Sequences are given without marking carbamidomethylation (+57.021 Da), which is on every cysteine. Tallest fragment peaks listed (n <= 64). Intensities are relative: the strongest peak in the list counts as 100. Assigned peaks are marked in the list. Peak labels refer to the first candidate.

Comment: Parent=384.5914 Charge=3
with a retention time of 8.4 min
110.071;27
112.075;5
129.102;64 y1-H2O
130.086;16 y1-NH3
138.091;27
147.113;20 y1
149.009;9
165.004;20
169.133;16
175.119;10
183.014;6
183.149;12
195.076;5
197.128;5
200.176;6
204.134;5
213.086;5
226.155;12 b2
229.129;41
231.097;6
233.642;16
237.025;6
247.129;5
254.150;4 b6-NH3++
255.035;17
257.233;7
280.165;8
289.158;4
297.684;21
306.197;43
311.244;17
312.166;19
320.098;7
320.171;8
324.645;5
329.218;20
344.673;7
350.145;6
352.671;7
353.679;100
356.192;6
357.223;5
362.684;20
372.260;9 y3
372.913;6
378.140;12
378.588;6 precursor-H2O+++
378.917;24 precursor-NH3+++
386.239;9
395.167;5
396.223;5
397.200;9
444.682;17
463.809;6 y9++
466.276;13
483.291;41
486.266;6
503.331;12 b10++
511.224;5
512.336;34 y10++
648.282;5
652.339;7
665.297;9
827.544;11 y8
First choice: KPVGAAKKPKK (0.99)
Modified residues: none; Molecular formula: C53H98N16O12; Monoisotopic mass: 1150.7550 Da; Bond coverage: 5 of 10; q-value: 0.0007; Taxon: Homo sapiens; Neutral mass: 1150.752 Da; Order not shown by the fragments: G4-K8, P9-K10

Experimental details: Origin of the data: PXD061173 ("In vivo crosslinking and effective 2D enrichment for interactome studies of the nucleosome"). Species: Homo sapiens. K562 cells crosslinked with 2 mM DSBSO, FASP LysC/trypsin digestion, DBCO magnetic bead affinity enrichment, SEC fractionation; Aurora 25 cm C18 nanoLC, Orbitrap Eclipse with FAIMS, positive-mode DDA Top10 with stepped HCD. Sample conditions: strain: K562; material: whole cells; treatment: in vivo crosslinking with DSBSO; dose: 2 mM DSBSO; extract: DBCO bead affinity enrichment of crosslinked peptides, size exclusion fractionation; fraction: SEC fraction 9. The proteins underwent trypsin digestion. Instrument used: Orbitrap Eclipse. Fragmentation used: HCD.